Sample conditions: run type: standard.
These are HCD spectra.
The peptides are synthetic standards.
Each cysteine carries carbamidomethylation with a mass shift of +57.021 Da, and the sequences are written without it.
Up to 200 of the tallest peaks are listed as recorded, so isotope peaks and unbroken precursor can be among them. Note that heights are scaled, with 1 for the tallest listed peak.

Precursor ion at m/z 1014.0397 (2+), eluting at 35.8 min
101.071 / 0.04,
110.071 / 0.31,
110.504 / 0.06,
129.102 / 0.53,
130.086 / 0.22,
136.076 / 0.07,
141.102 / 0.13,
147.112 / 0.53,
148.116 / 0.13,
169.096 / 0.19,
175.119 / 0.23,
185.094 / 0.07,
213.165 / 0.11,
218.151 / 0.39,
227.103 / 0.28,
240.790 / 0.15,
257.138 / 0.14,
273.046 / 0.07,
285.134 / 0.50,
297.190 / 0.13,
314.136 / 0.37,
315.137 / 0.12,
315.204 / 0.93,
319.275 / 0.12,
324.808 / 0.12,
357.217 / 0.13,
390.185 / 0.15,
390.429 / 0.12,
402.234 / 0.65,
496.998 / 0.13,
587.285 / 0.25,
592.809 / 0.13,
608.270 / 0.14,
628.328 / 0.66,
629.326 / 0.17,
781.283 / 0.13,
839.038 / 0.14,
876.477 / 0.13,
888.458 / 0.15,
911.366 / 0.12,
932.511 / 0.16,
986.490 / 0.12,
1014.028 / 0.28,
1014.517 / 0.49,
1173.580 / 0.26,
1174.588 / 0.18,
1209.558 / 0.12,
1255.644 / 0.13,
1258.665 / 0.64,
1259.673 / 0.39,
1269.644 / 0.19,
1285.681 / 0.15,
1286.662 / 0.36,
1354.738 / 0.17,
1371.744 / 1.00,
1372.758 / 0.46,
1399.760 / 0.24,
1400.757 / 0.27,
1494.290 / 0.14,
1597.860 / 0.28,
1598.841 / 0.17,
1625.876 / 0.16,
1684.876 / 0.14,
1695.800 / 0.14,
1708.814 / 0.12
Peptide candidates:
1. FHGNLYRVEGIIPESPAK, almost certain
Mods: none
Formula: C93H143N25O26
Monoisotopic mass: 2026.0636 Da
Order taken from the database: F1-H2, G3-R7, V8-G10, P13-E14
Peaks accounted for:
* 147.11 = y1
* 218.15 = y2
* 315.20 = y3
* 402.23 = y4
* 628.33 = y6
* 285.13 = b2
* 888.46 = b7
* 1173.58 = b10
* 587.29 = b10++
* 1286.66 = b11
* 1399.76 = b12
* 129.10 = y1-H2O
* 130.09 = y1-NH3
* 297.19 = y3-H2O
* 1269.64 = b11-NH3
* 257.14 = a2
* 1258.67 = a11
* 1371.74 = a12
* 141.10 = internal PA-CO
* 169.10 = internal PA
* 185.09 = internal SP
* 227.10 = internal PE
* 314.14 = internal PES
* 110.07 = imm. H
* 136.08 = imm. Y
* 148.12 = y1 isotope
* 315.14 = internal PES isotope
* 629.33 = y6 isotope
* 1174.59 = b10 isotope
* 1259.67 = a11 isotope
* 1372.76 = a12 isotope
* 1400.76 = b12 isotope